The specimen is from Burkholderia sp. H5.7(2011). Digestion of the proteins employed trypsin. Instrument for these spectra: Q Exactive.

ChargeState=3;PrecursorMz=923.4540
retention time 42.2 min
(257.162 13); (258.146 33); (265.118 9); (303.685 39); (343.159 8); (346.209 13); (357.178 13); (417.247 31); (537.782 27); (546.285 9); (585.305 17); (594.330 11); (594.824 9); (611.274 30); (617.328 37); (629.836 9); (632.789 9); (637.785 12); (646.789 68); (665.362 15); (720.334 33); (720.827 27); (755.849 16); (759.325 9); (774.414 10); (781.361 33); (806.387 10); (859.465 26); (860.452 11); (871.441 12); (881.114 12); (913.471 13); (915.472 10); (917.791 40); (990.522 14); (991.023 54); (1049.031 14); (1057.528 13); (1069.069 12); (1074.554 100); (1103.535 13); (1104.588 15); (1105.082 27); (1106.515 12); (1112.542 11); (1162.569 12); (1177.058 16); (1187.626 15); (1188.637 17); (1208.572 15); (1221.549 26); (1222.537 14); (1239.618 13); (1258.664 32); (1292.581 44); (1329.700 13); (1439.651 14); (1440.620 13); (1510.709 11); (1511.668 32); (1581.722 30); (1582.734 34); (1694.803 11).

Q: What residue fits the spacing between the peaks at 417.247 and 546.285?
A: The interval measures 129.038 and matches glutamate (E), residue mass 129.043.

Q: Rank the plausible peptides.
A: EYGITREEQDAFAALSQNKAEAAQK - 0.99

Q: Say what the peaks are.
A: 1074.55 y10, 646.79 b11++, 1292.58 b11, 917.79 p-NH3+++, 617.33 y6, 1582.73 b14 isotope, 258.15 y2-NH3, 720.33 b12++, 1258.66 y12, 417.25 y4, 611.27 b10++, 1581.72 b14, 537.78 y10++, 859.47 y8, 1221.55 b10, 1188.64 y11 isotope, 755.85 b13++, 1187.63 y11, 665.36 y13++, 1439.65 b12, 346.21 y3, 1103.54 b20-NH3++, 257.16 y2-H2O, 1329.70 y13, 1057.53 y10-NH3, 637.79 b11-H2O++, 1106.52 b9, 594.33 y11++, 1694.80 b15, 1510.71 b13, 774.41 y15++, 265.12 a2, 629.84 y12++, 546.29 y5